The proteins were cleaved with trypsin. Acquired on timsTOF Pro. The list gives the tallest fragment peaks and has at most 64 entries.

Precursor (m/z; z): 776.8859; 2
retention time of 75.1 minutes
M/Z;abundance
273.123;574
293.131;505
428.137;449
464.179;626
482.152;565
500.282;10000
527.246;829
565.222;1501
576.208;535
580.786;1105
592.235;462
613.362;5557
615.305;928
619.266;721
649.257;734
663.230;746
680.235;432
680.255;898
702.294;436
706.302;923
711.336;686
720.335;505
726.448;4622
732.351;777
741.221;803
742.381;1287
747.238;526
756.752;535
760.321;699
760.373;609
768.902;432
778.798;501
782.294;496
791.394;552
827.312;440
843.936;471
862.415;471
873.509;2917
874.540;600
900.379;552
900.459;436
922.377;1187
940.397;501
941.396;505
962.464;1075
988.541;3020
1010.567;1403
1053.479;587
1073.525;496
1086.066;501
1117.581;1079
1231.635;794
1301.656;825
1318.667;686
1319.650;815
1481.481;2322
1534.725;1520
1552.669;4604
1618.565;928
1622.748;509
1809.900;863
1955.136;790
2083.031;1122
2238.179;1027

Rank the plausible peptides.
AYSNEDFLLPLDR
Assignment confidence: very strong

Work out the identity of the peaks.
500.282 = y4+; 613.362 = y5+; 726.448 = y6+; 873.509 = y7+; 988.541 = y8+; 1117.581 = y9+; 1231.635 = y10+; 1318.667 = y11+; 565.222 = b5+; 680.255 = b6+; 827.312 = b7+; 940.397 = b8+; 1053.479 = b9+; 273.123 = y2-NH3+; 732.351 = y12-H2O++; 663.230 = b6-NH3+; 922.377 = b8-H2O+; 941.396 = b8+ iso1

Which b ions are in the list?
b5, b6, b7, b8 and b9.

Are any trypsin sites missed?
Zero missed sites.

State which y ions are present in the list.
y4, y5, y6, y7, y8, y9, y10 and y11.